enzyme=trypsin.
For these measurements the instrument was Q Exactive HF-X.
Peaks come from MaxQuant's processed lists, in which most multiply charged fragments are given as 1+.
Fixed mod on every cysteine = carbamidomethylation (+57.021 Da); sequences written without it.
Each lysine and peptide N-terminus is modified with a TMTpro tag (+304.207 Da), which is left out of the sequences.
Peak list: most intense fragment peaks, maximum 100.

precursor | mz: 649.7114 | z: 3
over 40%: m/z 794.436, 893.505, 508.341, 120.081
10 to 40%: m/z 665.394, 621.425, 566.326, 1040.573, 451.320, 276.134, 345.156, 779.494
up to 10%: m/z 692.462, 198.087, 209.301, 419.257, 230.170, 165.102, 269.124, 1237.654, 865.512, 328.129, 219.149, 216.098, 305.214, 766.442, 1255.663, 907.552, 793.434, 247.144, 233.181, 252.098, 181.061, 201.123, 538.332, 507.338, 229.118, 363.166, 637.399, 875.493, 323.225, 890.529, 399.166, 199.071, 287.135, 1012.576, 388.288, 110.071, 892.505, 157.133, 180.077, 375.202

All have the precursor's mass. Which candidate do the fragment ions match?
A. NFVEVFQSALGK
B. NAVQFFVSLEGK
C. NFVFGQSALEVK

Option A: NFVEVFQSALGK. How many b and y ions does each candidate match? 13 for A, 3 for B and 4 for C.

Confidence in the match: very strong
Peak labels:
- 451.320: y_1
- 508.341: y_2
- 621.425: y_3
- 692.462: y_4
- 779.494: y_5
- 907.552: y_6
- 419.257: b_1
- 566.326: b_2
- 665.394: b_3
- 794.436: b_4
- 893.505: b_5
- 1040.573: b_6
- 1255.663: b_8
- 890.529: y_6-NH3
- 875.493: b_5-H2O
- 1237.654: b_8-H2O
- 538.332: a_2
- 637.399: a_3
- 766.442: a_4
- 865.512: a_5
- 1012.576: a_6
- 198.087: int QS-H2O
- 201.123: int VE-CO
- 216.098: int QS
- 219.149: int FV-CO
- 229.118: int VE
- 247.144: int FV
- 269.124: int QSA-H2O
- 276.134: int FQ
- 287.135: int QSA
- 345.156: int FQS-H2O
- 363.166: int FQS
- 375.202: int VFQ
- 120.081: F immonium
- 305.214: intact tag